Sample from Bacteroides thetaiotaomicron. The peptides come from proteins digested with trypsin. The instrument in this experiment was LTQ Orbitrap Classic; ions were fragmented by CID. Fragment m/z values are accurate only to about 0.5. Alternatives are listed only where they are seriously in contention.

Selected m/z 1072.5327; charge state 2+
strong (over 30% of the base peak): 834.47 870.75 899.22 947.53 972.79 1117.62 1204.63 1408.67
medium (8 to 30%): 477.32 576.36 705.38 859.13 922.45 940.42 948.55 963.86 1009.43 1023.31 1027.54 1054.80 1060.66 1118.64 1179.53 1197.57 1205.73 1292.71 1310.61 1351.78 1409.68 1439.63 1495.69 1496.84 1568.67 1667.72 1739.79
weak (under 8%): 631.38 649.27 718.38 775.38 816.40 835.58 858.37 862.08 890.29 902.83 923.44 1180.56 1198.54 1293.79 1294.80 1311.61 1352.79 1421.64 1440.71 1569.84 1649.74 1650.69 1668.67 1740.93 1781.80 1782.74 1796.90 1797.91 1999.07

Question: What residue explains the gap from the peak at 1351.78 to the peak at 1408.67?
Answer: The gap is 56.89, which matches glycine (G), residue mass 57.02.

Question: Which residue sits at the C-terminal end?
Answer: Lysine, i.e. K.

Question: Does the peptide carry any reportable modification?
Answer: None to report.

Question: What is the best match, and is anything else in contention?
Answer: {"VTFGPFSGFSGIIEEVNSEK": "near certain, 99%"}

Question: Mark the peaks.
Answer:
y(4)	477.32
y(5)	576.36
y(6)	705.38
y(7)	834.47
y(8)	947.53
y(9)	1060.66
y(10)	1117.62
y(11)	1204.63
y(12)	1351.78
y(13)	1408.67
y(14)	1495.69
y(16)	1739.79
y(16)^2+	870.75
y(17)	1796.90
y(17)^2+	899.22
y(18)^2+	972.79
y(19)^2+	1023.31
b(6)	649.27
b(9)	940.42
b(10)	1027.54
b(12)	1197.57
b(13)	1310.61
b(14)	1439.63
b(15)	1568.67
b(16)	1667.72
b(17)	1781.80
y(7)-18	816.40
b(6)-18	631.38
b(7)-18	718.38
b(8)-18	775.38
b(9)-18	922.45
b(10)-18	1009.43
b(12)-18	1179.53
b(13)-18	1292.71
b(14)-18	1421.64
b(16)-18	1649.74
y(7) isotope	835.58
b(9)-18 isotope	923.44
y(8) isotope	948.55
y(10) isotope	1118.64
b(12)-18 isotope	1180.56
b(12) isotope	1198.54
y(11) isotope	1205.73
b(13)-18 isotope	1293.79
b(13) isotope	1311.61
y(12) isotope	1352.79
y(13) isotope	1409.68
b(14) isotope	1440.71
y(14) isotope	1496.84
b(15) isotope	1569.84
b(16)-18 isotope	1650.69
b(16) isotope	1668.67
y(16) isotope	1740.93
b(17) isotope	1782.74
y(17) isotope	1797.91

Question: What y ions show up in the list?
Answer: y4, y5, y6, y7, y8, y9, y10, y11, y12, y13, y14, y16, y17, y18 and y19.